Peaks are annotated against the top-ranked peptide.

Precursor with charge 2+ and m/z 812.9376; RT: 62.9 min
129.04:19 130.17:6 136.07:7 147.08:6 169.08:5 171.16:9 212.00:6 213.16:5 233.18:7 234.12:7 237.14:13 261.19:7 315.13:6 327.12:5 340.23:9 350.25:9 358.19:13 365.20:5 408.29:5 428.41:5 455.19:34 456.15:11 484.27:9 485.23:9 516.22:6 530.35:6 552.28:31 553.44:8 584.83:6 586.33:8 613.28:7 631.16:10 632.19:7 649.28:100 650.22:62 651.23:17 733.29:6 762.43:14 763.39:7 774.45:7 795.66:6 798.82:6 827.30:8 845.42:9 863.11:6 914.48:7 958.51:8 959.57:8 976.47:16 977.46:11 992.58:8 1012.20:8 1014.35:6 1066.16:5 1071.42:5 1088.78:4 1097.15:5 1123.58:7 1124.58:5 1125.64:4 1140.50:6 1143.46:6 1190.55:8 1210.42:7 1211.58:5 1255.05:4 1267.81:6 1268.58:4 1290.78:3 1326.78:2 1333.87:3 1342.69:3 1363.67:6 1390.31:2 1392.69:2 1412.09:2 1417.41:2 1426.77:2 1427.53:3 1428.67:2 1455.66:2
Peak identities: y1 +K (147.08) | y3 +GG (261.19) | y5 +PP (455.19) | y6 +P (552.28) | y8 +LP (762.43) | y11 +FTL (1123.58) | b2 +AG (129.04) | b7-H2O (484.27) | b8-H2O (631.16) | b10-H2O (845.42) | b5-H2O or y4-H2O (340.23) | y4 or b5 (358.19) | b8 or y7 (649.28) | b11 or y10 (976.47) | y5 M+1 (456.15) | y6 M+1 (553.44) | y8 M+1 (763.39) | y11 M+1 (1124.58)
Top candidate: AGAGTGSFTLLPPPPGGK, 99%
PTMs: none; Precursor error: -0.9 ppm; Bond coverage: 7 of 17

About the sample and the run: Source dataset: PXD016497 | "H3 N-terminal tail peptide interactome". The specimen is from Xenopus laevis. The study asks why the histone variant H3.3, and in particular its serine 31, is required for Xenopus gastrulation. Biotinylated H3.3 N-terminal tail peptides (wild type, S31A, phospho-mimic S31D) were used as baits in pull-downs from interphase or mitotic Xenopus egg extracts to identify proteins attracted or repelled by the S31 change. Experimental condition: material: egg extract; extract: biotinylated H3.3 N-terminal tail peptide pull-down, streptavidin beads. The peptides result from digestion with trypsin. Fragmentation: HCD; instrument: Orbitrap Fusion. The fragment scans are low resolution (about ±0.5 m/z).